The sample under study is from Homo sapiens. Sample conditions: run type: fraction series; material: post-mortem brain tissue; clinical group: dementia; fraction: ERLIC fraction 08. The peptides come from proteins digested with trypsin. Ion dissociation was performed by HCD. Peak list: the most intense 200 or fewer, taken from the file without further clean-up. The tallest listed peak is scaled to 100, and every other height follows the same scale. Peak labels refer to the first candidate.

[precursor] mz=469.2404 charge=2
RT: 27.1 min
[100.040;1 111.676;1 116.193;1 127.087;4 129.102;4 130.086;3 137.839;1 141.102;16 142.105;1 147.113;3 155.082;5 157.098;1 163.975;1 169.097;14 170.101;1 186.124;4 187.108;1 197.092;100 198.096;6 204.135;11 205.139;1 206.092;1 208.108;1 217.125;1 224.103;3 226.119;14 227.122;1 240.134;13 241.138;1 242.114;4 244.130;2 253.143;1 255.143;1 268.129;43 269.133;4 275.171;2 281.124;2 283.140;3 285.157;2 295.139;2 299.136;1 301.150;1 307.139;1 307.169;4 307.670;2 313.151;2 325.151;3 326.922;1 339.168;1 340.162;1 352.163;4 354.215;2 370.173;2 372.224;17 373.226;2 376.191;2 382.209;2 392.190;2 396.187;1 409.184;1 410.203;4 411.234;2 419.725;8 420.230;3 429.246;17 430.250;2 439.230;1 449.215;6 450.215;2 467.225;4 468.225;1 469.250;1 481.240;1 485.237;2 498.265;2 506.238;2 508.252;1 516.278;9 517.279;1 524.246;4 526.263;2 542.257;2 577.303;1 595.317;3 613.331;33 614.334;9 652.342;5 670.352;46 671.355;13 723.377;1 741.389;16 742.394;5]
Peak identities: y1 +K (147.113), y2 +G (204.135), y3 +A (275.171), y4 +P (372.224), y5 +G (429.246), y6 +S (516.278), y7 +P (613.331), y7++ (307.169), y8 +G (670.352), y9 +A (741.389), y10++ +P (419.725), b1 +(+42.01)-G (100.040), b2 +P (197.092), b3 +A (268.129), b4 +G (325.151), y1-H2O (129.102), y1-NH3 (130.086), y2-H2O (186.124), y2-NH3 (187.108), y4-H2O (354.215), y6-H2O (498.265), y7-H2O (595.317), y8-H2O (652.342), y9-H2O (723.377), b4-H2O (307.139), a2 (169.097), a3 (240.134), GP-CO internal (127.087), GP internal (155.082), GPS-H2O internal (224.103), PAG internal (226.119), GPS internal (242.114), GPAG internal (283.140), GPSG internal (299.136), AGPS internal (313.151), PSGP internal (339.168), PAGPS internal (410.203), PAGPSG internal (467.225), a2 isotope (170.101), b2 isotope (198.096), y2 isotope (205.139), PAG internal isotope (227.122), a3 isotope (241.138), b3 isotope (269.133), y7++ isotope (307.670), y4 isotope (373.226), y10++ isotope (420.230), y5 isotope (430.250), PAGPSG internal isotope (468.225), y6 isotope (517.279), y7 isotope (614.334), y8 isotope (671.355), y9 isotope (742.394)
Call: (+42.01)-GPAGPSGPAGK (99%)
PTMs: acetylation on the N-terminus
Molecular formula: C40H64N12O14
Theoretical neutral mass: 936.4665 Da
Precursor mass error: -0.3 ppm
Intensity explained: 87%
Bonds covered: 10 of 10
Protein match: Collagen alpha-2(I) chain (COL1A2, P08123)
Location: 1054-1064
Organism: Homo sapiens
Observed mass: 936.466 Da